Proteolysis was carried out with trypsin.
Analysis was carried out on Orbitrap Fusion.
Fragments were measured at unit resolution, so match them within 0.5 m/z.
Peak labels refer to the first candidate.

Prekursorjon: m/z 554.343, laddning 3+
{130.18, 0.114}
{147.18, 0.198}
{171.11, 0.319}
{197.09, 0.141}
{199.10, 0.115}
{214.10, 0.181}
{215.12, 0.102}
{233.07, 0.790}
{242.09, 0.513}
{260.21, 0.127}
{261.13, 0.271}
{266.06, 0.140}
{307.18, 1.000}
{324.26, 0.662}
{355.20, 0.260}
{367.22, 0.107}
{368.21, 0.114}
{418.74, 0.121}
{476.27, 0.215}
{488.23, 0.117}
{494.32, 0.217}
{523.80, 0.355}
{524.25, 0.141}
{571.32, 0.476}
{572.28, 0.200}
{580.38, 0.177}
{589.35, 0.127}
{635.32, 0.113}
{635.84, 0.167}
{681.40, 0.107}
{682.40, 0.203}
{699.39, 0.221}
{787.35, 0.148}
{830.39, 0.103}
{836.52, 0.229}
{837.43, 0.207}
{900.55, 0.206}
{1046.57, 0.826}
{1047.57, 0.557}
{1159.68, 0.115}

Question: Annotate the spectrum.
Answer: 1046.57 (y9); 233.07 (a2); 1047.57 (y9+i); 242.09 (y2-H2O); 571.32 (y5); 523.80 (y9²⁺); 261.13 (b2); 355.20 (y3-H2O); 836.52 (y7); 699.39 (y6); 682.40 (y6-NH3); 572.28 (y5+i); 147.18 (y1); 580.38 (y10²⁺); 260.21 (y2); 418.74 (y7²⁺); 1159.68 (y10); 635.32 (y11-H2O²⁺); 681.40 (y6-H2O)

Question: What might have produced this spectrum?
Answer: FLIQIPIHQPTILK, probability 99%